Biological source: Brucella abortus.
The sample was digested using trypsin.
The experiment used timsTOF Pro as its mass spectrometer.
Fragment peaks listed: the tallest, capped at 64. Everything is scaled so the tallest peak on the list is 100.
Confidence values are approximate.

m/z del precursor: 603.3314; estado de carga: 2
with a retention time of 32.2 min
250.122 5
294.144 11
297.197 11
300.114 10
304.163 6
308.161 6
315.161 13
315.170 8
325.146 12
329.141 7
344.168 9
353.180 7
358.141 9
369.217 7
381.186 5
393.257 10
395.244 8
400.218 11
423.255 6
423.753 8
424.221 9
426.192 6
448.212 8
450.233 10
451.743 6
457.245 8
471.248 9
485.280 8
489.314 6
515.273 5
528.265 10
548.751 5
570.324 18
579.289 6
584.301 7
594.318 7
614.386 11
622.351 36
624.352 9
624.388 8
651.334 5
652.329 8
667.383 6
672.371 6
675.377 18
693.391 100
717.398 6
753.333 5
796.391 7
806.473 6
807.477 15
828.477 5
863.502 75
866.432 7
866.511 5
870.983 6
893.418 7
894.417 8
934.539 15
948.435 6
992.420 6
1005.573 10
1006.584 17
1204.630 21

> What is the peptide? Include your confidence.
AEAAGIATQVFK
Reliability: very high, 99%
Lower-ranked matches: -

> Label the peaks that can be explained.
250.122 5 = ?
294.144 11 = ?
297.197 11 = ?
300.114 10 = ?
304.163 6 = ?
308.161 6 = ?
315.161 13 = ?
315.170 8 = ?
325.146 12 = b4-H2O
329.141 7 = ?
344.168 9 = ?
353.180 7 = ?
358.141 9 = ?
369.217 7 = ?
381.186 5 = ?
393.257 10 = y3
395.244 8 = ?
400.218 11 = int. ATQV
423.255 6 = y8-H2O 2+
423.753 8 = ?
424.221 9 = ?
426.192 6 = ?
448.212 8 = ?
450.233 10 = ?
451.743 6 = ?
457.245 8 = ?
471.248 9 = ?
485.280 8 = ?
489.314 6 = ?
515.273 5 = ?
528.265 10 = ?
548.751 5 = ?
570.324 18 = ?
579.289 6 = ?
584.301 7 = b7
594.318 7 = precursor-H2O 2+
614.386 11 = ?
622.351 36 = y5
624.352 9 = ?
624.388 8 = ?
651.334 5 = ?
652.329 8 = ?
667.383 6 = ?
672.371 6 = ?
675.377 18 = y6-H2O
693.391 100 = y6
717.398 6 = ?
753.333 5 = ?
796.391 7 = b9-NH3
806.473 6 = y7
807.477 15 = ?
828.477 5 = ?
863.502 75 = y8
866.432 7 = ?
866.511 5 = ?
870.983 6 = ?
893.418 7 = ?
894.417 8 = ?
934.539 15 = y9
948.435 6 = ?
992.420 6 = ?
1005.573 10 = y10
1006.584 17 = ?
1204.630 21 = ?